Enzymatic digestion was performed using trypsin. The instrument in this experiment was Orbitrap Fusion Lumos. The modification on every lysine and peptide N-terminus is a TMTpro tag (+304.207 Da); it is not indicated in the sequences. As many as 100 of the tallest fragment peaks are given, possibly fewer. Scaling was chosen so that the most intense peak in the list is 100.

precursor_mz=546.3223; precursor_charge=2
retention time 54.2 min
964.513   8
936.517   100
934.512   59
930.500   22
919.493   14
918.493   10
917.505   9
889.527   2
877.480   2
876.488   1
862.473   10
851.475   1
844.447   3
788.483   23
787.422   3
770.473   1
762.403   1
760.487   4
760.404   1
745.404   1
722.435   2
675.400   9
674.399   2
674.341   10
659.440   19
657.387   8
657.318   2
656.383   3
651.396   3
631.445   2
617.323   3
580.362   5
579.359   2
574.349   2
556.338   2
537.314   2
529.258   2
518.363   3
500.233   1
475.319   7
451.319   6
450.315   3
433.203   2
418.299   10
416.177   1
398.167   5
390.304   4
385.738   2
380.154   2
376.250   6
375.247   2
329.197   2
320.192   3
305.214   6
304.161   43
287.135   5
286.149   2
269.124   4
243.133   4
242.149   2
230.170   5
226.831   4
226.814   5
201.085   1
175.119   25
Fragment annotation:
175.119 → y1+
242.149 → int. GAL
286.149 → y2-H2O+
287.135 → y2-NH3+
304.161 → y2+
305.214 → cleaved tag
390.304 → a1+
416.177 → y3-NH3+
418.299 → b1+
433.203 → y3+
475.319 → b2+
518.363 → a3+
529.258 → y4-NH3+
537.314 → precursor-H2O++
617.323 → y5+
631.445 → a4+
657.318 → y6-NH3+
659.440 → b4+
674.341 → y6+
760.487 → a5+
770.473 → b5-H2O+
788.483 → b5+
Sequence: LGALEER
Probability: 55%
Close rivals: IGAIEER [35%]
Neutral mass: 1090.630 Da